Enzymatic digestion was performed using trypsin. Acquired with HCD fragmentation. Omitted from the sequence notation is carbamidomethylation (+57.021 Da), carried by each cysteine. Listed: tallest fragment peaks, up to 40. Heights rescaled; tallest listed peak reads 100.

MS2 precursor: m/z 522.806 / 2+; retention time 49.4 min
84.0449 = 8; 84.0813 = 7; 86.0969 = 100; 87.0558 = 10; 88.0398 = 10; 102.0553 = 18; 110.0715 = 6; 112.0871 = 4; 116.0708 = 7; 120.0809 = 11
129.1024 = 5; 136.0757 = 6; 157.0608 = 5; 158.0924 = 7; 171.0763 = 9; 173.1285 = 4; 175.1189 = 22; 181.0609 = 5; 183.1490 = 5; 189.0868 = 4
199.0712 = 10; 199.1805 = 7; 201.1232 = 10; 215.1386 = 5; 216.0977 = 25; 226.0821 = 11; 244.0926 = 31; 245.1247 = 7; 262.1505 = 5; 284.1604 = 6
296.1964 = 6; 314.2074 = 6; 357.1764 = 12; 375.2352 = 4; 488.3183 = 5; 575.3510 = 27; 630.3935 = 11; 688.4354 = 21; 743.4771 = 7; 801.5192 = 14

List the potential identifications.
NELISLLSR
Chance of being right: 90%
Next best: NEILSLLSR, probability 5%
These differ only by I and L, which have the same mass.

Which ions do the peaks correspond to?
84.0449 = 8 immonium E-H2O; 84.0813 = 7 ?; 86.0969 = 100 immonium L/I; 87.0558 = 10 a1; 88.0398 = 10 ?; 102.0553 = 18 immonium E; 110.0715 = 6 ?; 112.0871 = 4 immonium R-NH3; 116.0708 = 7 ?; 120.0809 = 11 ?
129.1024 = 5 ?; 136.0757 = 6 ?; 157.0608 = 5 ?; 158.0924 = 7 y1-NH3; 171.0763 = 9 ?; 173.1285 = 4 int. IS-CO; 175.1189 = 22 y1; 181.0609 = 5 ?; 183.1490 = 5 ?; 189.0868 = 4 ?
199.0712 = 10 ?; 199.1805 = 7 ?; 201.1232 = 10 int. IS; 215.1386 = 5 ?; 216.0977 = 25 a2; 226.0821 = 11 b2-H2O; 244.0926 = 31 b2; 245.1247 = 7 y2-NH3; 262.1505 = 5 y2; 284.1604 = 6 ?
296.1964 = 6 int. LIS-H2O; 314.2074 = 6 int. LIS; 357.1764 = 12 b3; 375.2352 = 4 y3; 488.3183 = 5 y4; 575.3510 = 27 y5; 630.3935 = 11 ?; 688.4354 = 21 y6; 743.4771 = 7 ?; 801.5192 = 14 y7

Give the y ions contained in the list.
y1, y2, y3, y4, y5, y6 and y7.